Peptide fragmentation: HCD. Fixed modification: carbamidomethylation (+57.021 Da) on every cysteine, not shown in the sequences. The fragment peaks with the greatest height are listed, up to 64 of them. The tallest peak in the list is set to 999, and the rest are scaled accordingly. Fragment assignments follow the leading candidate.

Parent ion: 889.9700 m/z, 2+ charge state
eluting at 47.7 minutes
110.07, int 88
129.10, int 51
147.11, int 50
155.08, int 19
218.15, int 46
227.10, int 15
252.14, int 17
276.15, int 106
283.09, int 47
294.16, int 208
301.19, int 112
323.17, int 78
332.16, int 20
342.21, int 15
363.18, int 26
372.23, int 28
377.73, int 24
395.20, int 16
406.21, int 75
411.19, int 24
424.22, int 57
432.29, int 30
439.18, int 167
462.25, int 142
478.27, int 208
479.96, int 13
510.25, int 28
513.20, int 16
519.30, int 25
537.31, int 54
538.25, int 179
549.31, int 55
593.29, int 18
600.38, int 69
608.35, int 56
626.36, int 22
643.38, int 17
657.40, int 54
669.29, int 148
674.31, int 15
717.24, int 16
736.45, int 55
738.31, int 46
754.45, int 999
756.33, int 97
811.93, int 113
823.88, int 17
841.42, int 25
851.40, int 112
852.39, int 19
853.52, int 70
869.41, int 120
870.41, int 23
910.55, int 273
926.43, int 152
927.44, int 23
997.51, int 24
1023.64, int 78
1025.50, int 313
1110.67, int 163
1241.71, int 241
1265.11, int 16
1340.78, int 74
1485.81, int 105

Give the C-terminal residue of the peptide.
Lysine (K).

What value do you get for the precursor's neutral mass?
Result 1777.925 Da; calc: (m/z − 1.00728) × 2.

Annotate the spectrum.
[(110.07, "imm(H)"), (129.10, "y1-H2O+"), (147.11, "y1+"), (155.08, "int. PG"), (218.15, "y2+"), (252.14, "int. PGP"), (323.17, "int. PGPA"), (377.73, "y8++"), (411.19, "a3+"), (424.22, "int. PGPAT"), (432.29, "y4+"), (439.18, "b3+"), (510.25, "a4+"), (537.31, "int. PGPATL"), (538.25, "b4+"), (600.38, "y6+"), (657.40, "y7+"), (669.29, "b5+"), (736.45, "y8-H2O+"), (738.31, "b6-H2O+"), (754.45, "y8+"), (756.33, "b6+"), (841.42, "a7+"), (851.40, "b7-H2O+"), (853.52, "y9+"), (869.41, "b7+"), (910.55, "y10+"), (926.43, "b8+"), (997.51, "a9+"), (1023.64, "y11+"), (1025.50, "b9+"), (1110.67, "y12+"), (1241.71, "y13+"), (1340.78, "y14+")]

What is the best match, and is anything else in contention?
{"(ac)-VHCVMSLGVPGPATLAK": "confident, 99%"}

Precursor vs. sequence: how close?
Against the calculated m/z of 889.9682, the error is +2.0 ppm.

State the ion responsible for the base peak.
Ion y8+ is the peak at m/z 754.45: the last 8 residues (PGPATLAK), charge 1+.